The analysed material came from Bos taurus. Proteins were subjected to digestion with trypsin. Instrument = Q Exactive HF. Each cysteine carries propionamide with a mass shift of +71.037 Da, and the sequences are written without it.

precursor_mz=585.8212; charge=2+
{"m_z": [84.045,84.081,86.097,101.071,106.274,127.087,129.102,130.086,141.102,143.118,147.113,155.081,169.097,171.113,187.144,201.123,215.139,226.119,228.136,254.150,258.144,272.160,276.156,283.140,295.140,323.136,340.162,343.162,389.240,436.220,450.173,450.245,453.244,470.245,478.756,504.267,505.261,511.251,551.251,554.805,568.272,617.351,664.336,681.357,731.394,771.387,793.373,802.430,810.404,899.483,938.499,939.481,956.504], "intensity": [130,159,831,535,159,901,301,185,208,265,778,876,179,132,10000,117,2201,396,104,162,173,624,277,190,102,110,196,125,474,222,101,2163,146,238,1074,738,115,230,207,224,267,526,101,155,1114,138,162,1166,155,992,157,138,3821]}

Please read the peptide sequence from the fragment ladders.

The precursor, m/z 585.8212 with charge state 2+, has neutral mass 1169.628 Da.

Take water plus a proton (19.018) as the start and read the y series from the C-terminus:
y1 147.113: +128.095 = K
y2 276.156: +129.043 = E
y3 389.240: +113.084 = L/I
y4 504.267: +115.027 = D
y5 617.351: +113.084 = L/I
y6 731.394: +114.043 = N
y7 802.430: +71.036 = A
y8 899.483: +97.053 = P
y9 956.504: +57.021 = G
Last y -> MH+ (whole peptide): 214.13 = a mass that would fit L/I + T

b ions, from the N-terminus, starting at a proton (1.007):
b2 215.139: +214.132 = a mass that would fit L/I + T
b3 272.160: +57.021 = G

These singly charged ions give only part of the sequence: [gap 214.132]GPANLDLEK. Leu and Ile weigh the same, so both are written L.

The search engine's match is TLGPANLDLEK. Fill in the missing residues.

214.132 Da is TL, whose residues add up to 214.132.
The peptide's calculated mass is 1169.629 Da.

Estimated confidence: confident, 99%
Peak labels:
* 84.045 = immonium E-H2O
* 84.081 = immonium K-NH3
* 86.097 = immonium L/I
* 127.087 = internal GP-CO
* 129.102 = y(1)-H2O+
* 130.086 = y(1)-NH3+
* 141.102 = internal PA-CO
* 143.118 = internal LG-CO
* 147.113 = y(1)+
* 155.081 = internal GP
* 169.097 = internal PA
* 171.113 = internal LG
* 187.144 = a(2)+
* 215.139 = b(2)+
* 226.119 = internal GPA
* 228.136 = internal NL
* 254.150 = b(3)-H2O+
* 258.144 = y(2)-H2O+
* 272.160 = b(3)+
* 276.156 = y(2)+
* 283.140 = internal PAN
* 340.162 = internal GPAN
* 343.162 = internal NLD
* 389.240 = y(3)+
* 450.245 = y(8)++
* 470.245 = y(9)-NH3++
* 478.756 = y(9)++
* 504.267 = y(4)+
* 511.251 = internal PANLD
* 617.351 = y(5)+
* 731.394 = y(6)+
* 802.430 = y(7)+
* 899.483 = y(8)+
* 938.499 = y(9)-H2O+
* 939.481 = y(9)-NH3+
* 956.504 = y(9)+